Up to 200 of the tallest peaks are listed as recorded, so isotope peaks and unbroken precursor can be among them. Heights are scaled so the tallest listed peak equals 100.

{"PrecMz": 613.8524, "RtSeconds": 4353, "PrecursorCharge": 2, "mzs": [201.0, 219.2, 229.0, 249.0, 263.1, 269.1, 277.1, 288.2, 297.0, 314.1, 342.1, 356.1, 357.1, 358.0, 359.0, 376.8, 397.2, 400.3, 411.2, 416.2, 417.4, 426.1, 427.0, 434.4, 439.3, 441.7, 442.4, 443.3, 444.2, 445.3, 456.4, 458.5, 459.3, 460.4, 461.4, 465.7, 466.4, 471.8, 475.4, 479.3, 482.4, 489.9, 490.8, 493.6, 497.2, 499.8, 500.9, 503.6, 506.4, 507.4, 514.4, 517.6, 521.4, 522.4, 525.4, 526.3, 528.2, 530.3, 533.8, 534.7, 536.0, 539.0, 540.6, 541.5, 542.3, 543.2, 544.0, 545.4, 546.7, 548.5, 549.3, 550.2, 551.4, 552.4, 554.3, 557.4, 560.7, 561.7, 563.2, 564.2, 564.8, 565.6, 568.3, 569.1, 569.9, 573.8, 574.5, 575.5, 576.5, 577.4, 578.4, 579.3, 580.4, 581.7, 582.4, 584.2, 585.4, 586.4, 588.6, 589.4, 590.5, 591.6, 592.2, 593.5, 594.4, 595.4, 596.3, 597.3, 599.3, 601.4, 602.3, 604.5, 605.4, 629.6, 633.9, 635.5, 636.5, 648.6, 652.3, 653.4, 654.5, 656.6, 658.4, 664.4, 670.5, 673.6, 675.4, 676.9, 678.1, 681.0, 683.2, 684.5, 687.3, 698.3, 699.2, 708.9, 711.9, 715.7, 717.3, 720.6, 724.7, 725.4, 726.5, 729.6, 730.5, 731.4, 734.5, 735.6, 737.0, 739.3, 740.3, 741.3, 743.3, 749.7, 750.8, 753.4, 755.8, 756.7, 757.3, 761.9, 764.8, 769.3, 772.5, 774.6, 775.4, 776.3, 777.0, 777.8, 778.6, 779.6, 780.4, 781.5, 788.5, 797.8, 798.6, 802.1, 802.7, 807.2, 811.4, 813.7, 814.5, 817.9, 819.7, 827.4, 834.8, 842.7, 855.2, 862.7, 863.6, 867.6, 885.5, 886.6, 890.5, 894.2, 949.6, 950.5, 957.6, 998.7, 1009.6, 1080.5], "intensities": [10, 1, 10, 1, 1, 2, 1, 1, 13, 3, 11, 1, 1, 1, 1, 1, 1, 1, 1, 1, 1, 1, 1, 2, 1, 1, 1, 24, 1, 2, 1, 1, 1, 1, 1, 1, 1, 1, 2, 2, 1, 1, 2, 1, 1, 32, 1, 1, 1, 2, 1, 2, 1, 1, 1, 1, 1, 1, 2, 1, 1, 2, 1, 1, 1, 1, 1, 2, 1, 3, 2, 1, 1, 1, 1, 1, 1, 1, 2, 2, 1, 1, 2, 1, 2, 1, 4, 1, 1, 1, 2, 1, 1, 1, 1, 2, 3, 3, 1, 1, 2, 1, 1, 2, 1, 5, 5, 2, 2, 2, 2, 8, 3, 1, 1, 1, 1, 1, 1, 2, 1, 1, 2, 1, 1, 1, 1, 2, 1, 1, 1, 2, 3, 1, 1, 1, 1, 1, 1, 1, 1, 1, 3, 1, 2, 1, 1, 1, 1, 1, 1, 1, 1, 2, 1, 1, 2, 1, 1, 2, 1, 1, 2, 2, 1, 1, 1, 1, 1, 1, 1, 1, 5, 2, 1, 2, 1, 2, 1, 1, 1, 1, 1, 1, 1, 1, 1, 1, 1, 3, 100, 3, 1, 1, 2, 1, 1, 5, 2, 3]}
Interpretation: DLLPTLEQVAK, high
Modified residues: none | Error: -1.3 ppm | Cleavages seen: 6 of 10 | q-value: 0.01
Ion assignments: 201.0 a2 or y2-17 | 229.0 b2 | 314.1 a3 | 342.1 b3 | 443.3 y8^2 | 499.8 y9^2 | 687.3 y6 | 788.5 y7 | 885.5 y8 | 886.6 y8 iso1 | 998.7 y9 | 1009.6 b9 | 1080.5 b10

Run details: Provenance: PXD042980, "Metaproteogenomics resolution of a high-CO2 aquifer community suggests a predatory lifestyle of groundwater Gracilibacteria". Sample details: organism: groundwater microbial community; material: filtered groundwater biomass; setting: high-CO2 cold-water geyser groundwater; extract: SDS protein extract, in-gel tryptic digest. The protein sample was treated with trypsin for digestion. The fragmentation method was CID, and the measurements were made on LTQ Orbitrap Elite. Fragment m/z values are accurate only to about 0.5.